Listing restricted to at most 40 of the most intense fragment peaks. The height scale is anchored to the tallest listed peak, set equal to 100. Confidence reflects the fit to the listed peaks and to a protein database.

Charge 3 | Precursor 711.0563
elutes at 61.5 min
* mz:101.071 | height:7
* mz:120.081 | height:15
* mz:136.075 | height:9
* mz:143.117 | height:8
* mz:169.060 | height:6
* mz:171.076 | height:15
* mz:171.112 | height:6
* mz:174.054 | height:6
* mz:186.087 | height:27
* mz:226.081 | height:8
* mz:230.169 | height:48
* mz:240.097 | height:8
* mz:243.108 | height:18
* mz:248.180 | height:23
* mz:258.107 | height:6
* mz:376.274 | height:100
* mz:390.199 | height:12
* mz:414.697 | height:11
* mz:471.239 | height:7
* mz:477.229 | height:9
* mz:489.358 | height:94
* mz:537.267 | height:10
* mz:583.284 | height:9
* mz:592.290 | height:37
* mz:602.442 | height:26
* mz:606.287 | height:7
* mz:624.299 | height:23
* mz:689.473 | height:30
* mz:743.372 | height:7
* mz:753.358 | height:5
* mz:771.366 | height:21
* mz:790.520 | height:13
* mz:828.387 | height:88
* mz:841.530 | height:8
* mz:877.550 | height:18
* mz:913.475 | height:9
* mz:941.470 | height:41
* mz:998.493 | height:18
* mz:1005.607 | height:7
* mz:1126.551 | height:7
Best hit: (+229.16)-C(+57.02)FSFGIGQGASTSLIK(+229.16) (confident)
PTMs: a TMT 6/10/11-plex tag on the N-terminus, carbamidomethylation on C1 and a TMT 6/10/11-plex tag on K16
Precursor mass error: -3.7 ppm
Intensity explained: 80%
Bond coverage: 14 of 15
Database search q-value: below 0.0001
Measured neutral mass: 2130.147 Da
Peak assignments:
y1: 376.274
y2: 489.358
y3: 602.442
y4: 689.473
y5: 790.520
y6: 877.550
y8: 1005.607
b1: 390.199
b2: 537.267
b3: 624.299
b4: 771.366
b5: 828.387
b6: 941.470
b7: 998.493
b8: 1126.551
b3-H2O: 606.287
b4-H2O: 753.358
a4: 743.372
a6: 913.475
int. GI-CO: 143.117
int. GI: 171.112
int. GQ: 186.087
int. GQG: 243.108
immonium Q: 101.071
immonium F: 120.081
intact tag: 230.169

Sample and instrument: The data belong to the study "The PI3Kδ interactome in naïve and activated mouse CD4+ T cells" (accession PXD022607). The sample analysed here came from Mus musculus. Sample conditions: material: CD4+ T cell blasts; extract: streptavidin affinity purification; mixed: p110δ-AviTag vs control pull-down, unstimulated vs TCR-stimulated. Proteins were digested with trypsin. How were the spectra acquired? On Q Exactive Plus, using HCD.